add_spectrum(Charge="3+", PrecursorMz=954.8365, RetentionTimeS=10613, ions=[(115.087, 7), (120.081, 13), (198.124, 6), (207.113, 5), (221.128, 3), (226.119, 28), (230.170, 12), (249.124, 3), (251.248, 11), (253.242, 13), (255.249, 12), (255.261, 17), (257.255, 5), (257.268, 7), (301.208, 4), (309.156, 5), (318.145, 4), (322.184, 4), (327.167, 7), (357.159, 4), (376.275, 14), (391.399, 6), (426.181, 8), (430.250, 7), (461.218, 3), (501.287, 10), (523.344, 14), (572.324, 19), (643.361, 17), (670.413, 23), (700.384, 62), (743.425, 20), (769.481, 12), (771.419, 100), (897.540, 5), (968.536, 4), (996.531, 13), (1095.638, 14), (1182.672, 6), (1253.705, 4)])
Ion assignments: 376.275: y1 | 523.344: y2 | 670.413: y3 | 769.481: y4 | 897.540: y5 | 1095.638: y7 | 1182.672: y8 | 1253.705: y9 | 301.208: b1 | 430.250: b2 | 501.287: b3 | 572.324: b4 | 643.361: b5 | 700.384: b6 | 771.419: b7 | 996.531: b9 | 743.425: a7 | 968.536: a9 | 198.124: int PQ-CO | 221.128: int FT-CO | 226.119: int PQ | 249.124: int FT | 309.156: int PTQ-H2O | 327.167: int PTQ | 357.159: int PQM | 120.081: immonium F | 230.170: whole tag
Match: [+229.1629]-AEAAAGAPQMSFTFASPTQVFFK[+229.1629] (firm, 99%)
Modified residues: a TMT 6/10/11-plex tag on the N-terminus and a TMT 6/10/11-plex tag on K23; Chemical formula: C127[13C]8H202N28[15N]2O36S; Mass error: +1.7 ppm; Bond coverage: 16 of 22; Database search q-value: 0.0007; Source protein: ATP synthase F(1) complex subunit delta, mitochondrial (A0A3Q2E3D0); Neutral mass: 2861.488 Da; Residues whose order the peaks leave open: P8-Q9, M10-F14, P17-T18

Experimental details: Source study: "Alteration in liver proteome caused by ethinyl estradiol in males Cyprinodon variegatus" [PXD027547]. Derived from Cyprinodon variegatus. Recorded for this sample: run type: fraction series; material: liver; sex: male; TMT mix: 5 ethinyl estradiol 100 ng/L pools and 5 solvent control (DMSO) pools; time: 7 days exposure. The protein sample was treated with trypsin for digestion. Data were collected on LTQ Orbitrap Elite.